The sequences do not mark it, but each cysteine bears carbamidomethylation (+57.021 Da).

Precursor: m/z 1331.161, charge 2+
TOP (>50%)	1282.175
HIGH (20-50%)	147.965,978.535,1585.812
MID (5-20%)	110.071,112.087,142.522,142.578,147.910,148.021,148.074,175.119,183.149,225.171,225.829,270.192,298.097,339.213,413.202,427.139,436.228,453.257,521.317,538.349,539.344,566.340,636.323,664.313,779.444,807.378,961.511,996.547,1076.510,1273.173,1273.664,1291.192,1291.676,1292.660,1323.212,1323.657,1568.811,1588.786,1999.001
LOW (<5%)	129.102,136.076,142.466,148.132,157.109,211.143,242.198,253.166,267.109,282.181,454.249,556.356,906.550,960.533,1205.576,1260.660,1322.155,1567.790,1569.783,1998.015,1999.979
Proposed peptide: RLS[+79.9663]NLPTVDPIAVCHELYNTIR - 90%
Modified residues: phosphorylation on S3; Formula: C113H186N33O37PS; Calculated mass: 2660.3146 Da; Intensity explained: 59%; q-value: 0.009; Protein: Protein polybromo-1 (PBRM1, Q86U86); Residues: 37-58; Organism: Homo sapiens; Measured neutral mass: 2660.307 Da
Peaks accounted for:
175.12	y1+
779.44	y6+
1205.58	y9+
1585.81	y13+
1998.02	y17+
270.19	b2+
664.31	b5+
1076.51	b9+
157.11	y1-H2O+
1567.79	y13-H2O+
1568.81	y13-NH3+
253.17	b2-NH3+
339.21	b3-H3PO4+
453.26	b4-H3PO4+
566.34	b5-H3PO4+
978.54	b9-H3PO4+
242.20	a2+
636.32	a5+
1282.18	p-H3PO4++
1322.16	p-H2O++
183.15	LP-CO internal
211.14	LP internal
267.11	HE internal
282.18	PIA internal
298.10	CH internal
413.20	PTVD internal
427.14	CHE internal
110.07	Imm-H
112.09	Imm-R-NH3
136.08	Imm-Y
1999.00	y17+ 13C

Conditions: The sample was taken from Homo sapiens. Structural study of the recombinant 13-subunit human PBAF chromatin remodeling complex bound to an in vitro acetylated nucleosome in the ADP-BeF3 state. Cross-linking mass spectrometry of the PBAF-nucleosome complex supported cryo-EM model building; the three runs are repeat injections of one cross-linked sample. Recorded for this sample: strain: Expi293F; material: purified recombinant PBAF complex bound to acetylated nucleosome; treatment: DSS cross-linking with ADP-BeF3. enzyme=trypsin. Peptides were fragmented with HCD and the spectra were recorded on Q Exactive.